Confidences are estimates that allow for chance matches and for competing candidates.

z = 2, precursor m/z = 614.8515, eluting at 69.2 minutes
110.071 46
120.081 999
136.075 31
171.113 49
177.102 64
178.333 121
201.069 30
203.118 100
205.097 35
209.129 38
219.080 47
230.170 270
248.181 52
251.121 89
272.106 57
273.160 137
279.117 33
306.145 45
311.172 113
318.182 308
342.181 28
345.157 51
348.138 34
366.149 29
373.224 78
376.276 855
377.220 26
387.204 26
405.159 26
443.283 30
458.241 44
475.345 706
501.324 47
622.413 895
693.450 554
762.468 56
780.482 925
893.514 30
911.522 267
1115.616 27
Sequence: LGFMSAFVK(+229.16)
Chance of being right: 0.99
Molecular formula: C56[13C]4H94N11[15N]O13S; Calculated mass: 1227.6889 Da; Backbone bonds with an ion: 8 of 8; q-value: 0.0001; Source protein: Dihydrolipoyllysine-residue succinyltransferase component of 2-oxoglutarate dehydrogenase complex, mitochondrial (DLST, P36957)
Interpreted peaks: 120.081 [imm F]; 171.113 [b2]; 177.102 [internal GF-CO]; 201.069 [internal MS-H2O]; 205.097 [internal GF]; 219.080 [internal MS]; 230.170 [intact tag]; 251.121 [internal FM-CO]; 279.117 [internal FM]; 306.145 [internal SAF]; 318.182 [b3]; 348.138 [internal FMS-H2O]; 366.149 [internal FMS]; 376.276 [y1]; 475.345 [y2]; 622.413 [y3]; 693.450 [y4]; 762.468 [y5-H2O]; 780.482 [y5]; 893.514 [y6-H2O]; 911.522 [y6]; 1115.616 [y8]

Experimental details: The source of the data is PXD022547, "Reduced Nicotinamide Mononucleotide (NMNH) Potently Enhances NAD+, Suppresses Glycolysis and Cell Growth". Species of origin: Homo sapiens. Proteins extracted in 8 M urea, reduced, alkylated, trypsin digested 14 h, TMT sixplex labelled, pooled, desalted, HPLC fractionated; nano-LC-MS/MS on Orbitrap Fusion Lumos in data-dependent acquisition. Recorded for this sample: material: cultured cells. Proteolysis was carried out with trypsin. Acquisition: HCD on Orbitrap Fusion Lumos.